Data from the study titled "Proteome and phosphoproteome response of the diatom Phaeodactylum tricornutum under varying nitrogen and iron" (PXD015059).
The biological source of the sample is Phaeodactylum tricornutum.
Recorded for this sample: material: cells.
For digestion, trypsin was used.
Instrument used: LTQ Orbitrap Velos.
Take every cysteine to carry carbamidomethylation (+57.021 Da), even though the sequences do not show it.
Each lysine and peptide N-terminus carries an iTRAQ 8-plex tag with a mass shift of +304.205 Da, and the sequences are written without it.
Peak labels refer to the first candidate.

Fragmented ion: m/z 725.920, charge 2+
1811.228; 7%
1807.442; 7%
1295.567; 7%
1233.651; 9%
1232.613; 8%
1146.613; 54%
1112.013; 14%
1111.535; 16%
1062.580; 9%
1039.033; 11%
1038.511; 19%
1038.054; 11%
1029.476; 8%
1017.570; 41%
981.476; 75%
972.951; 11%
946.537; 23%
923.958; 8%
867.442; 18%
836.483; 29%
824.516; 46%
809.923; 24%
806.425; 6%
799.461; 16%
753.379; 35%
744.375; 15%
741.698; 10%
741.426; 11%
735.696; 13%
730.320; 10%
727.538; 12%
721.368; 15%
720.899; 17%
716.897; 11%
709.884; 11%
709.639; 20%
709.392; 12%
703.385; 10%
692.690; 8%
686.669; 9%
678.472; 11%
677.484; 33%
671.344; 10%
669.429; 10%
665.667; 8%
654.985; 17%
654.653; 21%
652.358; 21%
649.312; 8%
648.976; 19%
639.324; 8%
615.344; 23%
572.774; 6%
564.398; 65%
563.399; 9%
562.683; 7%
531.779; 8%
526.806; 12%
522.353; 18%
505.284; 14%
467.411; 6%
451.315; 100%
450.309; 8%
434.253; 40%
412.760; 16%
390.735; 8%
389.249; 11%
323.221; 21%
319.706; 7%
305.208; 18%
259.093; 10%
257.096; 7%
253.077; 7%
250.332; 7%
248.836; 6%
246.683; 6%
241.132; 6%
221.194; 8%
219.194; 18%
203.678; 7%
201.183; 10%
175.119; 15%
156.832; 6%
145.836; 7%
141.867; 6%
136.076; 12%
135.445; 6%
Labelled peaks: {"y9": 1017.570, "b1": 434.253, "b5": 836.483, "y8": 946.537, "y5": 615.344, "b3": 652.358, "y7": 799.461, "y1": 175.119, "b2": 505.284, "y3": 389.249, "p-H2O^2": 716.897, "b7": 1062.580}
Best candidate: EAFALPETIR
Certainty: 90%
Calculated mass: 1449.8134 Da | Backbone bonds with an ion: 6 of 9 | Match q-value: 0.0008